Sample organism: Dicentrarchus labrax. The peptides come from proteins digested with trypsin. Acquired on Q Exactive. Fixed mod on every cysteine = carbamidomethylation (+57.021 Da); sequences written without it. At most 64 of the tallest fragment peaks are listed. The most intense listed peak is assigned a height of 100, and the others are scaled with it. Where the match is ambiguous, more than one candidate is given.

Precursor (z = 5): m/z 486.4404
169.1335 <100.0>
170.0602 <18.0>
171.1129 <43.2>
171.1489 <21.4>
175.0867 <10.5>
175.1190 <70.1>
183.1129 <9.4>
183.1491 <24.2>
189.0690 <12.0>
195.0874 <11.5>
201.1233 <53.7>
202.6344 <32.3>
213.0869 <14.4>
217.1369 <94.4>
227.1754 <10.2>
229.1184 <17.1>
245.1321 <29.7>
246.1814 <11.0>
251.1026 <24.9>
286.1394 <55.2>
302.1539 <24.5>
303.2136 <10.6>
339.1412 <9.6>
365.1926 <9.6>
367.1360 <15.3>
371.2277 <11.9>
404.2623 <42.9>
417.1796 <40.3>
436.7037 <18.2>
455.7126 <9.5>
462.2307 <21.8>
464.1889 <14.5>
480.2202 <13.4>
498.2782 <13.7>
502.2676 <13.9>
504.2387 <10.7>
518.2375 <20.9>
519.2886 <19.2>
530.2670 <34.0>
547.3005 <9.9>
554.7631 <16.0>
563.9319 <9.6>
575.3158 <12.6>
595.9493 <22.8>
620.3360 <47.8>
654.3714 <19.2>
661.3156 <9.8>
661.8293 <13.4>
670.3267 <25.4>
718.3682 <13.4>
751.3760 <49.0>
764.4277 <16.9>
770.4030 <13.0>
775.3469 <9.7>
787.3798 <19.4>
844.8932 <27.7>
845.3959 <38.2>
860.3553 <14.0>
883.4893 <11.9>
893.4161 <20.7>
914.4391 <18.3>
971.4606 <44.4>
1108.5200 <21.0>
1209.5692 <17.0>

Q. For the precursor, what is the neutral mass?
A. 2427.166 Da = 5 × (m/z − 1.00728).

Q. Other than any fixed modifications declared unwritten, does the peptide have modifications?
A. No, none to report.

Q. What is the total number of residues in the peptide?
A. It contains 22 residues.

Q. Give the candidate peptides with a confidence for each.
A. IMGLDLPDGGHLTHGYMTDTKR
Conf.: 99%

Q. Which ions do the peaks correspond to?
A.
175.1190 → y1
303.2136 → y2
404.2623 → y3
202.6344 → y3^2+
519.2886 → y4
620.3360 → y5
751.3760 → y6
914.4391 → y7
971.4606 → y8
1108.5200 → y9
554.7631 → y9^2+
1209.5692 → y10
661.8293 → y11^2+
787.3798 → y14^2+
844.8932 → y15^2+
893.4161 → y16^2+
595.9493 → y16^3+
245.1321 → b2
302.1539 → b3
530.2670 → b5
217.1369 → a2
502.2676 → a5
171.1129 → GL internal
189.0690 → MG internal
195.0874 → GH internal
201.1233 → LD-CO internal
213.0869 → PD internal
229.1184 → LD internal
286.1394 → GLD internal
365.1926 → GGHL internal
367.1360 → DGGH internal
417.1796 → MGLD internal
464.1889 → PDGGH internal
845.3959 → y15^2+ 13C

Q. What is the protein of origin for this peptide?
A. glycine hydroxymethyltransferase (LOC127377667, A0A8C4H5R4), residues 191 to 212.

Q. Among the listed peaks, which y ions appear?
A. y1, y2, y3, y4, y5, y6, y7, y8, y9, y10, y11, y14, y15 and y16.